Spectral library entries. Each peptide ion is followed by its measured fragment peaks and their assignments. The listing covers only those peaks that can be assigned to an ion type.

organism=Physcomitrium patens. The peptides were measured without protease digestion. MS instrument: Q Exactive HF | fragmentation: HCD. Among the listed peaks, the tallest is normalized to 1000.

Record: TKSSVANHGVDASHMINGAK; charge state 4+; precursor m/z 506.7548
175.071 (I=42) internal SS
212.139 (I=99) b2-H2O
230.150 (I=232) b2
256.129 (I=76) internal SSV-H2O
274.140 (I=45) internal SSV
275.172 (I=37) y3
317.181 (I=26) b3
345.177 (I=28) internal SSVA
385.703 (I=149) y7^2
389.215 (I=86) y4
413.215 (I=36) b8^2
429.220 (I=54) y8^2
446.220 (I=86) y13^3
464.561 (I=46) b14^3
464.738 (I=154) y9^2
481.494 (I=77) y19^4
481.745 (I=95) y19^4 M+1
484.236 (I=55) y14^3
502.253 (I=156) precursor-H2O^4
502.299 (I=180) y5
502.502 (I=181) precursor-NH3^4
522.253 (I=62) y10^2
540.936 (I=122) y16^3
548.776 (I=37) b11^2
569.947 (I=186) y17^3
571.786 (I=31) y11^2
584.293 (I=45) b12^2
598.958 (I=1000) y18^3
602.958 (I=62) b18^3
618.802 (I=34) b13-H2O^2
627.808 (I=27) b13^2
628.311 (I=34) b13^2 M+1
633.340 (I=295) y6
641.656 (I=56) y19^3
668.827 (I=158) y13^2
688.365 (I=31) b7
696.341 (I=38) b14^2
717.337 (I=26) y14-NH3^2
725.848 (I=125) y14^2
752.366 (I=29) y15-H2O^2
752.857 (I=56) b15-H2O^2
761.365 (I=216) y15^2
770.399 (I=78) y7
802.383 (I=31) y16-NH3^2
810.897 (I=92) y16^2
854.416 (I=33) y17^2
857.429 (I=38) y8
1043.495 (I=49) y10
1199.585 (I=34) y12
Reliability: 99%

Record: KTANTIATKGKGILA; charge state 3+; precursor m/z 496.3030
171.113 (I=82) internal GI
173.092 (I=94) internal TA
185.129 (I=102) y2-H2O
186.123 (I=75) internal KG
203.139 (I=481) y2
212.140 (I=57) b2-H2O
230.150 (I=120) b2
287.136 (I=110) internal TAN
301.188 (I=153) b3
306.669 (I=61) b6-NH3^2
315.185 (I=106) b6^2
388.184 (I=150) internal TANT
394.256 (I=63) y8^2
398.204 (I=92) b4-NH3
429.776 (I=142) y9^2
490.301 (I=314) precursor-H2O^3
490.631 (I=1000) precursor-NH3^3
498.269 (I=266) b5-H2O
499.254 (I=240) b5-NH3
516.279 (I=711) b5
536.840 (I=67) y11^2
557.836 (I=96) b11^2
558.363 (I=323) y6
584.859 (I=80) y12-H2O^2
586.346 (I=87) b12^2
593.863 (I=192) y12^2
611.357 (I=59) b6-H2O
620.378 (I=97) y13-H2O^2
629.377 (I=385) y13^2
633.884 (I=72) b13-H2O^2
634.376 (I=146) b13-NH3^2
642.888 (I=465) b13^2
670.902 (I=120) y14-H2O^2
679.906 (I=791) y14^2
682.388 (I=76) b7-H2O
686.460 (I=212) y7
699.434 (I=66) b14^2
700.402 (I=173) b7
769.496 (I=796) y8-H2O
787.507 (I=295) y8
801.447 (I=106) b8
858.544 (I=600) y9
971.629 (I=124) y10
986.558 (I=62) b10
Reliability: 99%

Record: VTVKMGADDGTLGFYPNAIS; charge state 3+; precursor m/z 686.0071
173.129 (I=186) a2
201.124 (I=290) b2
219.134 (I=229) y2
282.182 (I=181) b3-H2O
283.141 (I=1000) internal PNA
375.167 (I=236) internal YPN
396.224 (I=327) internal PNAI
446.204 (I=287) internal YPNA
501.268 (I=306) y5
529.254 (I=272) b11-H2O^2
538.260 (I=234) b11^2
559.332 (I=112) b5
614.311 (I=106) b13-H2O^2
623.311 (I=152) b13^2
664.332 (I=140) y6
687.841 (I=197) b14-H2O^2
696.844 (I=137) b14^2
769.372 (I=150) b15-H2O^2
769.873 (I=155) b15-H2O^2 M+1
802.418 (I=87) b8
917.442 (I=182) b9
919.446 (I=268) b18^2
974.461 (I=243) b10
1057.500 (I=745) b11-H2O
1075.510 (I=516) b11
1188.590 (I=122) b12
1245.613 (I=193) b13
1374.680 (I=145) b14-H2O
1392.684 (I=258) b14
1537.744 (I=105) b15-H2O
1538.739 (I=155) b15-H2O M+1
1555.748 (I=355) b15
Reliability: 99%